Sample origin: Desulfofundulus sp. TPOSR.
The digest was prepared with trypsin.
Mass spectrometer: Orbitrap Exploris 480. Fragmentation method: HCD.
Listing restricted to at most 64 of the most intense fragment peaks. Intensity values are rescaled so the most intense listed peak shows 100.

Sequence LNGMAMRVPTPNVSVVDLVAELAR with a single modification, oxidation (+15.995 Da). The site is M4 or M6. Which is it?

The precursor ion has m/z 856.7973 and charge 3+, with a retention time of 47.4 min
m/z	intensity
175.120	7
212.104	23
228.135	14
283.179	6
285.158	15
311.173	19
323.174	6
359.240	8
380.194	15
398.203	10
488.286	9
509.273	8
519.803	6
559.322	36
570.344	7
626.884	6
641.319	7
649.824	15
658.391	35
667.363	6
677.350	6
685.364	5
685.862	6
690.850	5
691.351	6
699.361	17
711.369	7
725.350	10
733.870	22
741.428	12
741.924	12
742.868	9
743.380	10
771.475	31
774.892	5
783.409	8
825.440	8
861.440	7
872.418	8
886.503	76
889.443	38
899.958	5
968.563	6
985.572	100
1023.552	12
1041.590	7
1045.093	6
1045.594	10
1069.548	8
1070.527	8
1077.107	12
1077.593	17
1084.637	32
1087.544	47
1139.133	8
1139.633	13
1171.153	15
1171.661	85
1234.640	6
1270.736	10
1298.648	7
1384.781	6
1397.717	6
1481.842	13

The peptide is LNGMAM[+15.9949]RVPTPNVSVVDLVAELAR, with the modification on M6. Take y19^2+ at 1041.590 and y20^2+ at 1077.107: this evidence fits M6 and not M4.

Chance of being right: 95%
Labelled peaks:
- 175.120: y1
- 359.240: y3
- 488.286: y4
- 559.322: y5
- 658.391: y6
- 771.475: y7
- 886.503: y8
- 985.572: y9
- 1084.637: y10
- 1171.661: y11
- 1270.736: y12
- 1384.781: y13
- 1481.842: y14
- 741.428: y14^2+
- 1041.590: y19^2+
- 1077.107: y20^2+
- 228.135: b2
- 285.158: b3
- 889.443: b8
- 1087.544: b10
- 1298.648: b12
- 649.824: b12^2+
- 1397.717: b13
- 699.361: b13^2+
- 742.868: b14^2+
- 1045.093: y20-CH4SO^2+
- 825.440: b8-CH4SO
- 872.418: b8-NH3
- 1023.552: b10-CH4SO
- 1069.548: b10-H2O
- 1070.527: b10-NH3
- 1234.640: b12-CH4SO
- 641.319: b12-NH3^2+
- 690.850: b13-NH3^2+
- 733.870: b14-H2O^2+
- 783.409: b15-H2O^2+
- 212.104: internal PN
- 311.173: internal PNV
- 398.203: internal PNVS
- 509.273: internal PTPNV
- 691.351: b13-NH3^2+ iso1
- 741.924: y14^2+ iso1
- 1045.594: y20-CH4SO^2+ iso1